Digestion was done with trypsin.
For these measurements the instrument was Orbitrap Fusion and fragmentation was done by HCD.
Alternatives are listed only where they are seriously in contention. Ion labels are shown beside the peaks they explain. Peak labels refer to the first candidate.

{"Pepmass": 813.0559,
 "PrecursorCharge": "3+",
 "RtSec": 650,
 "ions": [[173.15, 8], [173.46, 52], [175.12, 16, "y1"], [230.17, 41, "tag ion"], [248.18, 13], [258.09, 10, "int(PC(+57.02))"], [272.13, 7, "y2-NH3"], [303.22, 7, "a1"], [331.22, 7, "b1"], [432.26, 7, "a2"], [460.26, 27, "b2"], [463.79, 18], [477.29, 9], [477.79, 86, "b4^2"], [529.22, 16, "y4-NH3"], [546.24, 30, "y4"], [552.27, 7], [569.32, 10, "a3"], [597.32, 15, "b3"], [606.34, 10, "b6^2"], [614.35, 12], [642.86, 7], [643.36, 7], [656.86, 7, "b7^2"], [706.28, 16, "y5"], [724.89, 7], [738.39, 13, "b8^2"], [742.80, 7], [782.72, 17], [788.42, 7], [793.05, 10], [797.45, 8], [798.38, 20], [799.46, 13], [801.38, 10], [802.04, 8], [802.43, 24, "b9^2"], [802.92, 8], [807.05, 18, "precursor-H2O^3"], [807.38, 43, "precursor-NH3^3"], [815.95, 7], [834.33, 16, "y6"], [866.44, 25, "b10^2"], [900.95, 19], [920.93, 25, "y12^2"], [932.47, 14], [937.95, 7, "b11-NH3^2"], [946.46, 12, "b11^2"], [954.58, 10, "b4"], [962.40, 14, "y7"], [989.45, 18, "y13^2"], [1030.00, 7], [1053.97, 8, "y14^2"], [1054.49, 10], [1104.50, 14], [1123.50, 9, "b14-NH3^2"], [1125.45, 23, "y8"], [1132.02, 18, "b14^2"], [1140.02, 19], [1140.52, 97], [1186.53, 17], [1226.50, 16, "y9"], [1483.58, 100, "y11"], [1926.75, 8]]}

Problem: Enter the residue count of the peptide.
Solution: Its length is 15 residues.

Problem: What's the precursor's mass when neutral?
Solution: Taking the proton mass 1.00728 off the m/z and then multiplying by 3 gives 2436.146 Da.

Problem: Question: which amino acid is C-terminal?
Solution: R = arginine.

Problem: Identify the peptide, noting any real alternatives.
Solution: (+229.16)-TEHK(+229.16)PC(+57.02)TYQQC(+57.02)PC(+57.02)NR (secure, 99%)

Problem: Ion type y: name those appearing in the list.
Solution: y1, y4, y5, y6, y7, y8, y9, y11, y12, y13 and y14.

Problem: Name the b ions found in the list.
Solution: b1, b2, b3, b4, b6, b7, b8, b9, b10, b11 and b14.

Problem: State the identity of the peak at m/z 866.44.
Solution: The peak at m/z 866.44 is assigned to b10^2, which represents the first 10 residues (TEHKPCTYQQ), charge 2+.

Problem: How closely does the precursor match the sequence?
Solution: The theoretical m/z is 813.0574, which gives an error of -1.8 ppm.